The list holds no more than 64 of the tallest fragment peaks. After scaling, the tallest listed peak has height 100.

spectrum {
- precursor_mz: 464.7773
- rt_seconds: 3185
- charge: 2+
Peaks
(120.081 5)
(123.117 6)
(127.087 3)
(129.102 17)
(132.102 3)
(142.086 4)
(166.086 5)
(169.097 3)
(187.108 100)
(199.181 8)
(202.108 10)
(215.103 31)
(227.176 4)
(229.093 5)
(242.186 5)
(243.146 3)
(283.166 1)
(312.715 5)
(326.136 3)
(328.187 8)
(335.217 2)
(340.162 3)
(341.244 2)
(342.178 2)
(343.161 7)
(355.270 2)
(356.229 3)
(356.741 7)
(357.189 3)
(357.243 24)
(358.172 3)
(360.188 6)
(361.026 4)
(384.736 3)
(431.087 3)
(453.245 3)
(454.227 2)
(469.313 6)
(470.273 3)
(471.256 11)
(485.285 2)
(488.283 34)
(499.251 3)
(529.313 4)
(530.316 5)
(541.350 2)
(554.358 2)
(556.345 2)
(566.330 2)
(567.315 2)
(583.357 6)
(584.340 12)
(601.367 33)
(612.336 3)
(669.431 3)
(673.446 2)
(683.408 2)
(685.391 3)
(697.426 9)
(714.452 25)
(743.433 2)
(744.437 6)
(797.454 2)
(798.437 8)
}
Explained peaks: 132.10 -> y1, 360.19 -> y3, 488.28 -> y4, 601.37 -> y5, 714.45 -> y6, 215.10 -> b2, 328.19 -> b3, 683.41 -> b6, 797.45 -> b7, 342.18 -> y3-H2O, 343.16 -> y3-NH3, 470.27 -> y4-H2O, 471.26 -> y4-NH3, 584.34 -> y5-NH3, 697.43 -> y6-NH3, 187.11 -> a2, 199.18 -> int(II-CO), 227.18 -> int(II), 229.09 -> int(NN), 242.19 -> int(IK), 243.15 -> int(KN), 355.27 -> int(IIK), 356.23 -> int(IKN), 357.19 -> int(KNN), 469.31 -> int(IIKN)
Likeliest peptide: DVIIKNNL 0.99
Mods: none
Formula: C41H73N11O13
Precursor error: +1.2 ppm
Share of listed intensity explained: 66%
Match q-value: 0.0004
Neutral mass: 927.540 Da
Order not shown by the fragments: D1-V2

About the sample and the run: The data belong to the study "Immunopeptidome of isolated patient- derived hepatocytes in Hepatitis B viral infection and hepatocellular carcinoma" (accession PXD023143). organism=Homo sapiens. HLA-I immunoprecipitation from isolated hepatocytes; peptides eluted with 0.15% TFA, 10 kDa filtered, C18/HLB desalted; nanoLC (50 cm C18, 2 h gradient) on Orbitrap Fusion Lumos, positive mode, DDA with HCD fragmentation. Sample details: extract: HLA-I bound peptides (immunoprecipitation). No protease was added before measurement. Peptides were fragmented with HCD and the spectra were recorded on Orbitrap Fusion Lumos.